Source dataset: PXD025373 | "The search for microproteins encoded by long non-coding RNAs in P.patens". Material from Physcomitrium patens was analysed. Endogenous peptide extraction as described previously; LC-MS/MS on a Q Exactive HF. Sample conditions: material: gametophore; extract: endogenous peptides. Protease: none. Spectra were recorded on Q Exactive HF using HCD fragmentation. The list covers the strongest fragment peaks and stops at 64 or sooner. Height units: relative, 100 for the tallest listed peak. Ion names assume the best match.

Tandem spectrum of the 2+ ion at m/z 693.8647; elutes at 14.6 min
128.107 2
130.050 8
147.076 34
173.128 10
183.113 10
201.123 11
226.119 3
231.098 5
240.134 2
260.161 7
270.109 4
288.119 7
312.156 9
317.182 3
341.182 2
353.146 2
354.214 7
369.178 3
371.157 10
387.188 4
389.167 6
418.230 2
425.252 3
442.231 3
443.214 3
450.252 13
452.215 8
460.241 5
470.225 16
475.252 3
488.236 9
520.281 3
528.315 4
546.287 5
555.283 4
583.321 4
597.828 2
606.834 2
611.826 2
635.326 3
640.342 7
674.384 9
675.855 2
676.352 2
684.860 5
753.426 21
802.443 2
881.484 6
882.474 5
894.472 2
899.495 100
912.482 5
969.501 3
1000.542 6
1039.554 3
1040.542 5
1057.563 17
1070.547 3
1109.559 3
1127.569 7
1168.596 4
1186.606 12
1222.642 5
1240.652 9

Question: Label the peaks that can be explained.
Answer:
y1 +Q: 147.076
y2 +L: 260.161
y3 +G: 317.182
y4 +T: 418.230
y5 +G: 475.252
y6 +A: 546.287
y7 +K: 674.384
y8 +Q: 802.443
y9 +P: 899.495
y9^2+: 450.252
y10 +T: 1000.542
y11 +G: 1057.563
y12 +E: 1186.606
b2 +VT: 201.123
b4 +EG: 387.188
b5 +T: 488.236
b9: 912.482
b10 +G: 969.501
b11 +T: 1070.547
b12 +G: 1127.569
b13 +L: 1240.652
y1-NH3: 130.050
y9-H2O: 881.484
y9-NH3: 882.474
y11-H2O: 1039.554
y11-NH3: 1040.542
y11-H2O^2+: 520.281
y12-H2O: 1168.596
y13-H2O^2+: 635.326
b2-H2O: 183.113
b3-H2O: 312.156
b4-H2O: 369.178
b5-H2O: 470.225
b9-H2O: 894.472
b12-H2O: 1109.559
b12-H2O^2+: 555.283
b13-H2O: 1222.642
b13-H2O^2+: 611.826
a2: 173.128
a5: 460.241
p-H2O^2+: 684.860
int PQ: 226.119
int TE: 231.098
int TEG-H2O: 270.109
int TEG: 288.119
int PQK: 354.214
int TEGT: 389.167
int PQKA: 425.252
int PQKAGT: 583.321

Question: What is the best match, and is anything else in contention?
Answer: VTEGTPQKAGTGLQ
How sure: 99%

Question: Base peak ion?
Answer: m/z 899.495 corresponds to y9, i.e. the last 9 residues (PQKAGTGLQ), charge 1+.

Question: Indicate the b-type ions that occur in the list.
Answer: b2, b4, b5, b9, b10, b11, b12 and b13.

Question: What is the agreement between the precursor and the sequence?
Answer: The calculated m/z is 693.8648, so the error is -0.2 ppm.